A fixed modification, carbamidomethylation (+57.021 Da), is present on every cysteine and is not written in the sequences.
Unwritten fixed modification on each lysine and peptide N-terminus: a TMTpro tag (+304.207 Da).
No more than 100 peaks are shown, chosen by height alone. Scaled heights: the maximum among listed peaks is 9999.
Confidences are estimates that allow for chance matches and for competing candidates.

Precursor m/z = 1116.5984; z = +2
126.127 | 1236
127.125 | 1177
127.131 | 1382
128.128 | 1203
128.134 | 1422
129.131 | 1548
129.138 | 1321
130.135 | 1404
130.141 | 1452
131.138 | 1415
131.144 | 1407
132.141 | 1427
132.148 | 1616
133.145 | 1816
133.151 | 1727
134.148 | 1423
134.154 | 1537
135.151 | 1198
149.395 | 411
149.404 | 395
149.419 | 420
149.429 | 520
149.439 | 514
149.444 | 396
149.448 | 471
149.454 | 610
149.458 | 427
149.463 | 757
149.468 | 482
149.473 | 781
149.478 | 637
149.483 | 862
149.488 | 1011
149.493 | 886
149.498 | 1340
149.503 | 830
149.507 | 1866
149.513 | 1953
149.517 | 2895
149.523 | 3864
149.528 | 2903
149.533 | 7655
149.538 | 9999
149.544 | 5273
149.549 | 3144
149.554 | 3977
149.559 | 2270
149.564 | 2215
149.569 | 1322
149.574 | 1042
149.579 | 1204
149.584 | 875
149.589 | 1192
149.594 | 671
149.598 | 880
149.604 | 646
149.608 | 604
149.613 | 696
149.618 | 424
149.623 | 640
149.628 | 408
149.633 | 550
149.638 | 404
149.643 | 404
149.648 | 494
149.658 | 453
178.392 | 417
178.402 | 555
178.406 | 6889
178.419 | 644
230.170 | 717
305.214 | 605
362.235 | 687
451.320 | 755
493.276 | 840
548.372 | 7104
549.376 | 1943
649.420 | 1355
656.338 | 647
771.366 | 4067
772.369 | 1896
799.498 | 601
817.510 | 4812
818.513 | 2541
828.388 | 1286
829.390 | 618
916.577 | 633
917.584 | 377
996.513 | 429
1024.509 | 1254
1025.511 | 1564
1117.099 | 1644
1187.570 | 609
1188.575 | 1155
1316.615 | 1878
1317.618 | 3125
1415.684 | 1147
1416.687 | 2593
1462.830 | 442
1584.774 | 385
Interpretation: GMYDGPVYEVPATPK (prob. 99%)
Modified residues: only the fixed ones; Monoisotopic mass: 2231.1793 Da; Precursor error: +1.3 ppm; Explained intensity: 41%; Cleavages seen: 12 of 14; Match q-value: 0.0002; From protein: Dihydropyrimidinase-related protein 1 (CRMP1, Q14194); Species: Homo sapiens; Stretches of unproven order: P6-V7, P11-A12
Matched peaks: 451.320 = y1; 548.372 = y2; 649.420 = y3; 817.510 = y5; 916.577 = y6; 362.235 = b1; 493.276 = b2; 656.338 = b3; 771.366 = b4; 828.388 = b5; 1024.509 = b7; 1187.570 = b8; 1316.615 = b9; 1415.684 = b10; 799.498 = y5-H2O; 996.513 = a7; 305.214 = intact tag; 126.127 = reporter; 127.125 = reporter; 127.131 = reporter; 128.128 = reporter; 128.134 = reporter; 129.131 = reporter; 129.138 = reporter; 130.135 = reporter; 130.141 = reporter; 131.138 = reporter; 131.144 = reporter; 132.141 = reporter; 132.148 = reporter; 133.145 = reporter; 133.151 = reporter; 134.148 = reporter; 134.154 = reporter; 135.151 = reporter; 549.376 = y2 isotope; 772.369 = b4 isotope; 818.513 = y5 isotope; 829.390 = b5 isotope; 917.584 = y6 isotope; 1025.511 = b7 isotope

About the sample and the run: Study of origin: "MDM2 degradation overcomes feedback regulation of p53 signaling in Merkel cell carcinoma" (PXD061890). Sample origin: Homo sapiens. Enzyme used for proteolysis: trypsin. MS/MS on Orbitrap Fusion Lumos, fragmentation by HCD.